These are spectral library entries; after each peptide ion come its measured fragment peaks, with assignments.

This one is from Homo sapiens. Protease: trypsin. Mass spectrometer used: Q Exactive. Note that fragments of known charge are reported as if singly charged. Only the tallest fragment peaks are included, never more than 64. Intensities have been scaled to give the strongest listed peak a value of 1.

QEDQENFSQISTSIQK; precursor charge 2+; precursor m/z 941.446
138.055,1.00
862.484,0.92
175.119,0.74
129.102,0.68 y1-H2O
136.076,0.54
663.370,0.51 y6
120.081,0.50 imm(F)
277.118,0.44
1133.528,0.43
204.087,0.42
833.390,0.39
101.072,0.38 a1
147.113,0.35 y1
168.066,0.35
212.103,0.33
258.146,0.33 y2-NH3
1046.512,0.32
242.151,0.31
126.055,0.30
213.087,0.29
776.455,0.27 y7
201.123,0.26
258.108,0.26 b2
922.443,0.23
249.124,0.23
712.438,0.23
230.114,0.23 a2
356.109,0.22 b3-NH3
241.082,0.22 b2-NH3
1090.750,0.21
244.092,0.21
355.125,0.21 b3-H2O
475.289,0.20 y4
1068.537,0.20
823.418,0.18
1252.638,0.18 y11
373.138,0.18 b3
991.540,0.18 y9
1047.498,0.18
257.160,0.18 y2-H2O
129.066,0.17
240.098,0.17 b2-H2O
923.458,0.17
853.149,0.17
226.083,0.16
327.130,0.16
426.169,0.16
131.118,0.16
173.129,0.15
853.441,0.15
275.171,0.15 y2
111.045,0.15
130.087,0.15 y1-NH3
613.375,0.15
167.082,0.15
372.193,0.14
216.099,0.14
648.641,0.14
102.055,0.14 imm(E)
390.207,0.14
155.082,0.14
185.092,0.14
186.076,0.14
197.129,0.14
ID confidence: very high